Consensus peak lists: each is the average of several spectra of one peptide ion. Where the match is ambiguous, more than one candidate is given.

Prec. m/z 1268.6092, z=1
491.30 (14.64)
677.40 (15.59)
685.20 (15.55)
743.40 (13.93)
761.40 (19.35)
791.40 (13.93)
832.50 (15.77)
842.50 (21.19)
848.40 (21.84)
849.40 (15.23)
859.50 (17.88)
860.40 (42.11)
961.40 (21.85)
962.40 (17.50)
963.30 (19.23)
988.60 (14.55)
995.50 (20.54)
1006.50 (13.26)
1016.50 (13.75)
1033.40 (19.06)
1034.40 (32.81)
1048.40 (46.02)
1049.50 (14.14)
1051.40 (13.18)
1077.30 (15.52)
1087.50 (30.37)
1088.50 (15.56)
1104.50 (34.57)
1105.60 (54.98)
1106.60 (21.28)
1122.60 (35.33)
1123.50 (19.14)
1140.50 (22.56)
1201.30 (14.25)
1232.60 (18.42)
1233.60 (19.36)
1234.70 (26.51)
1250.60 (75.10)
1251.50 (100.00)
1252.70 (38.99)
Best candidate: GYSLGNWVCAAK
P(correct): 0.99
Other candidates: none in contention
PTMs: none; Molecular formula: C57H85N15O16S; Matched intensity: 53%; Order taken from the database: G1-Y2, V8-A10
Annotated peaks:
491.30 (14.64) [y5]
677.40 (15.59) [y6]
685.20 (15.55) [?]
743.40 (13.93) [?]
761.40 (19.35) [?]
791.40 (13.93) [y7]
832.50 (15.77) [?]
842.50 (21.19) [?]
848.40 (21.84) [y8]
849.40 (15.23) [?]
859.50 (17.88) [b8-H2O]
860.40 (42.11) [b8-NH3]
961.40 (21.85) [y9]
962.40 (17.50) [?]
963.30 (19.23) [?]
988.60 (14.55) [?]
995.50 (20.54) [?]
1006.50 (13.26) [?]
1016.50 (13.75) [?]
1033.40 (19.06) [b10-H2O]
1034.40 (32.81) [b10-NH3]
1048.40 (46.02) [y10]
1049.50 (14.14) [y10 isotope]
1051.40 (13.18) [b10]
1077.30 (15.52) [?]
1087.50 (30.37) [?]
1088.50 (15.56) [?]
1104.50 (34.57) [b11-H2O]
1105.60 (54.98) [?]
1106.60 (21.28) [?]
1122.60 (35.33) [b11]
1123.50 (19.14) [b11 isotope]
1140.50 (22.56) [?]
1201.30 (14.25) [?]
1232.60 (18.42) [?]
1233.60 (19.36) [?]
1234.70 (26.51) [?]
1250.60 (75.10) [p-H2O]
1251.50 (100.00) [p-NH3]
1252.70 (38.99) [?]

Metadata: Sample: Gallus gallus. Fragmentation by CID. The fragment scans are low resolution (about ±0.5 m/z).